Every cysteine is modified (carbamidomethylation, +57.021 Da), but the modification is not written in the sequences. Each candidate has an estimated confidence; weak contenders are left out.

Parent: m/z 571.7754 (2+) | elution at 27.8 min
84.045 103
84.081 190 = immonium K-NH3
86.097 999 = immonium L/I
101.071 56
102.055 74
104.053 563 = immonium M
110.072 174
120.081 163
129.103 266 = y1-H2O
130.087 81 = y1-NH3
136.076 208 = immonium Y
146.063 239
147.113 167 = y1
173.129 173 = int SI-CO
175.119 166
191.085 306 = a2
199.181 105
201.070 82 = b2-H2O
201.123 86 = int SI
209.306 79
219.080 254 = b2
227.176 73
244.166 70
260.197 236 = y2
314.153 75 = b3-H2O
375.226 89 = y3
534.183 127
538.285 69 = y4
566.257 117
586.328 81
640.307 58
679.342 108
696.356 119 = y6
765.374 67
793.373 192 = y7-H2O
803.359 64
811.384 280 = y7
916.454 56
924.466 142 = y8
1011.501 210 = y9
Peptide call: MSIS(+27.99)GTYDLK, probability 90%
Elemental formula: C49H79N11O18S; Precursor mass error: +3.3 ppm; Intensity explained: 71%; Bonds covered: 8 of 9; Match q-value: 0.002; Observed mass: 1141.536 Da; Order not shown by the fragments: G5-T6

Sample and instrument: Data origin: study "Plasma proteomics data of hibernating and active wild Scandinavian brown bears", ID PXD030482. The sample was obtained from Ursus arctos arctos. Digestion of the proteins employed trypsin. Instrument = Q Exactive HF; fragmentation = HCD.